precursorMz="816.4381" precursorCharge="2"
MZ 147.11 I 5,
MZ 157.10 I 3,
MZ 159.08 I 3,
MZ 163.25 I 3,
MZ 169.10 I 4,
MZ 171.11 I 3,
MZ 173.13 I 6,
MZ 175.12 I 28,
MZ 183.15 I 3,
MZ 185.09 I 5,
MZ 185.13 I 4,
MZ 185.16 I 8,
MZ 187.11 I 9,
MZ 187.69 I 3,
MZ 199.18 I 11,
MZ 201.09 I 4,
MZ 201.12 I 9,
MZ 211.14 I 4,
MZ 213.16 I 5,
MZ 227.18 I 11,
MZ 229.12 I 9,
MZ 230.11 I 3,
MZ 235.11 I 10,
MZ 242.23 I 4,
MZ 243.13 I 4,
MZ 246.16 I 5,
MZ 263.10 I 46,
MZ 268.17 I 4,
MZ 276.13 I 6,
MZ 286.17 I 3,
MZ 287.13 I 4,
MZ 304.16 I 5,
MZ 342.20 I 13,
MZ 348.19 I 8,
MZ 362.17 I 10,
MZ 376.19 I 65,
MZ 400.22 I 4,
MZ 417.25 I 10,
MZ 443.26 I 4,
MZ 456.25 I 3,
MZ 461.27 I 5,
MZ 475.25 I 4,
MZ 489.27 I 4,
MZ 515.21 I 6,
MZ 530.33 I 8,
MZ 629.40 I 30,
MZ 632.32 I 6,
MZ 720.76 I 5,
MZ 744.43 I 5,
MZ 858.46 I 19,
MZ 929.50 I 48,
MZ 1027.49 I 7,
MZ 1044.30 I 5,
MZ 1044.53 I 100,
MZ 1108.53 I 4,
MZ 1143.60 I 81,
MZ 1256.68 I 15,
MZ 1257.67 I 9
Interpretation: FDLLVDANDVILER
Conf.: very high, 99%
Could also be: none close
Modifications: none
Molecular formula: C73H118N18O24
Precursor mass error: +3.1 ppm
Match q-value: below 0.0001
Order taken from the database: F1-D2
Fragment ions: {"y1": 175.12, "internal LV-CO": 185.16, "internal LL-CO": 199.18, "internal DL-CO": 201.12, "internal LV": 213.16, "internal LL": 227.18, "internal DL": 229.12, "a2": 235.11, "internal LE": 243.13, "b2": 263.10, "y2-NH3": 287.13, "y2": 304.16, "internal DLL": 342.20, "a3": 348.19, "b3": 376.19, "y3-NH3": 400.22, "y3": 417.25, "y8-H2O^2": 456.25, "a4": 461.27, "b4": 489.27, "y4": 530.33, "y5": 629.40, "y6": 744.43, "y7": 858.46, "y8": 929.50, "y9": 1044.53, "y10": 1143.60, "y11": 1256.68}

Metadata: Taxon: Homo sapiens. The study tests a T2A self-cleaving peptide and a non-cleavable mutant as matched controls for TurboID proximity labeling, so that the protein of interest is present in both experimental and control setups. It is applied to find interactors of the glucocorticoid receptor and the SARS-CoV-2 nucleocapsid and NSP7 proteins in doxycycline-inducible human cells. Cleavage enzyme: trypsin. Instrument of acquisition: Q Exactive HF. These are deconvoluted peaks, so an ion of higher charge, the precursor included, can appear at its 1+ m/z.